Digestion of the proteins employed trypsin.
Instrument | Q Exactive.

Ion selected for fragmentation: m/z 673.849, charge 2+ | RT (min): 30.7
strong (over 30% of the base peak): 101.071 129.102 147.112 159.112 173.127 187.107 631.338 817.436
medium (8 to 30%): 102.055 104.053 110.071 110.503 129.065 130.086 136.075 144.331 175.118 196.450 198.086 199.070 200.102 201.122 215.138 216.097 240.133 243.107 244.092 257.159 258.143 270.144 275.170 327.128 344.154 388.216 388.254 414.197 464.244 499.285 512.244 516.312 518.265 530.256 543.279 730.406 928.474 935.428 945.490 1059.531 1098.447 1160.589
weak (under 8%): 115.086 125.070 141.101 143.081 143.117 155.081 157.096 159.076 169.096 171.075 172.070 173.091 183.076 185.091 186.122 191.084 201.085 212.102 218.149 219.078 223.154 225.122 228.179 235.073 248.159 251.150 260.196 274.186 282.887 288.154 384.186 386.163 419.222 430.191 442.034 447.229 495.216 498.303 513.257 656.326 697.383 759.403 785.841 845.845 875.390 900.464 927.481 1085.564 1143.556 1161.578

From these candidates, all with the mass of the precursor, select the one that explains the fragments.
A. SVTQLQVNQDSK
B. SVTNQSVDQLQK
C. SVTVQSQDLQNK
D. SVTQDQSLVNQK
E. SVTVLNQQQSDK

Result: B, SVTNQSVDQLQK. Matched b and y fragment ions: 5 for A, 13 for B, 5 for C, 6 for D and 6 for E.

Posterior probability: 99%
Ion assignments: imm(Q) 101.07; y1-H2O 129.10; y1-NH3 130.09; y1 147.11; a2 159.11; b2-H2O 169.10; internal VT-CO 173.13; b2 187.11; internal TN-H2O 198.09; internal VT 201.12; internal TN 216.10; internal NQ 243.11; internal DQ 244.09; y2-H2O 257.16; y2-NH3 258.14; b3-H2O 270.14; y2 275.17; b3 288.15; internal TNQ 344.15; b4-H2O 384.19; y3 388.25; internal QSVD 430.19; y8-H2O^2 464.24; y4-H2O 498.30; y4-NH3 499.29; b5-H2O 512.24; y4 516.31; b5 530.26; y5 631.34; y6 730.41; y7 817.44; y8-H2O 927.48; y8-NH3 928.47; y8 945.49; y9 1059.53; y10-NH3 1143.56; y10 1160.59